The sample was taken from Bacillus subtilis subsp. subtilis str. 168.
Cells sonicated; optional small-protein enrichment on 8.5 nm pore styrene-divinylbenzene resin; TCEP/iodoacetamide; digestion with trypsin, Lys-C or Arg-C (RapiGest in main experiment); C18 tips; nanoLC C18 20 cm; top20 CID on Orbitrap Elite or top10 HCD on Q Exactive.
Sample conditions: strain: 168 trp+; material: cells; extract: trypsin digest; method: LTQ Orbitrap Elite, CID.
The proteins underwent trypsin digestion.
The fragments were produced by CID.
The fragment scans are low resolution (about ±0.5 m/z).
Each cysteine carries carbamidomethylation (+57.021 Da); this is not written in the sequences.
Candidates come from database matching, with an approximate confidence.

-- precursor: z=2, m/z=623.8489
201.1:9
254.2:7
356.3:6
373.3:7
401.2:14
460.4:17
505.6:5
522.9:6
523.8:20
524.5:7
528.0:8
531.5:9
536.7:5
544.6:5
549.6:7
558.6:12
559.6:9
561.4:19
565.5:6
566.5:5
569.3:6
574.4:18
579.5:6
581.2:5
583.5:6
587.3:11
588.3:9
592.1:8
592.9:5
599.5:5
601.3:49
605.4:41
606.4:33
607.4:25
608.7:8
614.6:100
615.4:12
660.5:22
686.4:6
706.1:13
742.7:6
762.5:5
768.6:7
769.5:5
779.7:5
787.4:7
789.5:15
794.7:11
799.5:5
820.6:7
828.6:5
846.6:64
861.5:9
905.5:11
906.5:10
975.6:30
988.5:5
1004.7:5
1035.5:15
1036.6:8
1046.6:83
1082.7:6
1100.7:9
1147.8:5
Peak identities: 460.4 y4 | 561.4 y5 | 660.5 y6 | 789.5 y7 | 846.6 y8 | 975.6 y9 | 1046.6 y10 | 523.8 y10++ | 1147.8 y11 | 574.4 y11++ | 201.1 b2 | 401.2 b4 | 587.3 b6 | 686.4 b7 | 787.4 b8 | 1100.7 b11 | 356.3 y3-NH3 | 828.6 y8-H2O | 254.2 b3-H2O | 569.3 b6-H2O | 1082.7 b11-H2O | 614.6 p-H2O++
Top hit: VTAEGEVTSLLK
Confidence: confident, 99%
Next best: nothing close
Modifications: none; Mass error: +1.3 ppm; Matched intensity: 53%; Bond coverage: 9 of 11; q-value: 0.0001; Protein match: Putative phage-related protein YobO (yobO, O34433); Residues: 53-64; Species: Bacillus subtilis; Observed mass: 1245.683 Da; Stretches of unproven order: S9-L11